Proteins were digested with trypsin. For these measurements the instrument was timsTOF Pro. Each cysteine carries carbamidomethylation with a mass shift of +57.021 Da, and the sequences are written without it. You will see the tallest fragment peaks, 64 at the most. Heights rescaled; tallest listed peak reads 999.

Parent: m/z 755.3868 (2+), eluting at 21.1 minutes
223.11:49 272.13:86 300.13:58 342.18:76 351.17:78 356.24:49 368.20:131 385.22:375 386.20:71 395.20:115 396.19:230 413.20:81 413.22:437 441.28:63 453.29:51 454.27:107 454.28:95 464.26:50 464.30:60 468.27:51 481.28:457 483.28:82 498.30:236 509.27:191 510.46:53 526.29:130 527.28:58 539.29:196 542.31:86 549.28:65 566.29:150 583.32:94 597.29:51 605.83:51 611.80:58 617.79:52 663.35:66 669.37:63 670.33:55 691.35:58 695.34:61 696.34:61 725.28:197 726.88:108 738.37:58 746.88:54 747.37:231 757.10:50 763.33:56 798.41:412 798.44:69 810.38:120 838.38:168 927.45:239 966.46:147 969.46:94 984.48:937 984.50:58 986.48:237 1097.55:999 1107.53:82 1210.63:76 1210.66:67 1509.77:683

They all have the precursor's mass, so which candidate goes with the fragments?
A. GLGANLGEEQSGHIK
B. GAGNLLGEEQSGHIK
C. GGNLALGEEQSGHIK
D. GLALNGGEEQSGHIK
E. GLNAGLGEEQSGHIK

Option B, GAGNLLGEEQSGHIK.

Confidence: 0.99
Peaks accounted for: y4 = 454.27; y6 = 669.37; y7 = 798.41; y8 = 927.45; y9 = 984.48; y10 = 1097.55; y10^2+ = 549.28; y11 = 1210.63; y11^2+ = 605.83; y13^2+ = 691.35; y14^2+ = 726.88; b4 = 300.13; b5 = 413.22; b6 = 526.29; b7 = 583.32; b10 = 969.46; y9-H2O = 966.46; b5-H2O = 395.20; b5-NH3 = 396.19; b6-NH3 = 509.27; b7-NH3 = 566.29; b8-NH3 = 695.34; a5 = 385.22; a6 = 498.30; parent-NH3^2+ = 746.88; parent = 1509.77